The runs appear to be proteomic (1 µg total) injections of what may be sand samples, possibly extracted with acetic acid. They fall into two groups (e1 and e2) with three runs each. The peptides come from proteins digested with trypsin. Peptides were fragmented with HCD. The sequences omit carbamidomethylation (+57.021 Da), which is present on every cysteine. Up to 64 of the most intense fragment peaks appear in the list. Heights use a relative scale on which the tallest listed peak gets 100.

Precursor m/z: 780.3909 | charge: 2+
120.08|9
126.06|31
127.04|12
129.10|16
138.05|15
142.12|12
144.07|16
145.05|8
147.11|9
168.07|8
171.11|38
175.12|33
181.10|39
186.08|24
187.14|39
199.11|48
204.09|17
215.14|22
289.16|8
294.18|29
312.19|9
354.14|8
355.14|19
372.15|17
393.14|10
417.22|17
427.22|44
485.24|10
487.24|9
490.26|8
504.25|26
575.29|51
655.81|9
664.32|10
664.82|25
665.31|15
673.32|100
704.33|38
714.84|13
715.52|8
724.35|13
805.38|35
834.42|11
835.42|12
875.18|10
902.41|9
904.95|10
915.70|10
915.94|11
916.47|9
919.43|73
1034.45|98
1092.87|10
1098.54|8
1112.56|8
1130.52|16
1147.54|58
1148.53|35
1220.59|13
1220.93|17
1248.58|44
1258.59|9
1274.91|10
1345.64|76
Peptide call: ITPTLDNTEASGANR
Conf.: 99%
PTMs: none
Formula: C63H106N20O26
Calculated monoisotopic mass: 1558.7587 Da
Intensity explained: 67%
Bond coverage: 12 of 14
Assignments:
y1: 175.12
y2: 289.16
y4: 417.22
y5: 504.25
y6: 575.29
y7: 704.33
y8: 805.38
y9: 919.43
y10: 1034.45
y11: 1147.54
y12: 1248.58
y13: 1345.64
y13^2: 673.32
b2: 215.14
b3: 312.19
y11-NH3: 1130.52
y13-H2O^2: 664.32
y13-NH3^2: 664.82
y14-H2O^2: 714.84
b3-H2O: 294.18
a2: 187.14
int(TP-CO): 171.11
int(TP-H2O): 181.10
int(TP): 199.11
int(PTLD): 427.22